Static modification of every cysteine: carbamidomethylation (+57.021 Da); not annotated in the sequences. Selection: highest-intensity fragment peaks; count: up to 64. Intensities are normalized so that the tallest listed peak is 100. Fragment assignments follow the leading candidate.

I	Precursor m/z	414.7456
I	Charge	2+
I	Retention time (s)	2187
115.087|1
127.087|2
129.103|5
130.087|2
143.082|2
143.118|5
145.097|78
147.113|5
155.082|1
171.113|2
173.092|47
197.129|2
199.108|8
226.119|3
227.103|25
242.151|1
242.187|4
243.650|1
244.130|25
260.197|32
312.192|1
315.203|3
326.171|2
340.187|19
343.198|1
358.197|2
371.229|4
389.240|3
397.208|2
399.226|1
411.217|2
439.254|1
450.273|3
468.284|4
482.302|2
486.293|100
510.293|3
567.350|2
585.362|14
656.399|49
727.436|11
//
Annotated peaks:
* 147.113 = y1
* 260.197 = y2
* 389.240 = y3
* 486.293 = y4
* 243.650 = y4(2+)
* 585.362 = y5
* 656.399 = y6
* 727.436 = y7
* 173.092 = b2
* 244.130 = b3
* 343.198 = b4
* 129.103 = y1-18
* 130.087 = y1-17
* 242.187 = y2-18
* 371.229 = y3-18
* 468.284 = y4-18
* 567.350 = y5-18
* 155.082 = b2-18
* 226.119 = b3-18
* 145.097 = a2
* 315.203 = a4
* 115.087 = int AA-28
* 143.082 = int AA
* 143.118 = int AV-28
* 171.113 = int AV
* 197.129 = int VP
* 199.108 = int PE-28
* 227.103 = int PE
* 242.151 = int AAV
* 326.171 = int VPE
* 340.187 = int PEL
* 397.208 = int AVPE
* 439.254 = int VPEL
Sequences that fit: {"TAAVPELK": 0.99}
Modified residues: none | Monoisotopic mass: 827.4753 Da | Explained intensity: 97% | Bond coverage: 7 of 7 | Protein match: Tudor-interacting repair regulator protein (NUDT16L1, Q9BRJ7) | Residues: 3-10 | Protein's organism: Homo sapiens

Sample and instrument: This sample is of Homo sapiens origin. MS2 fragmentation method: HCD.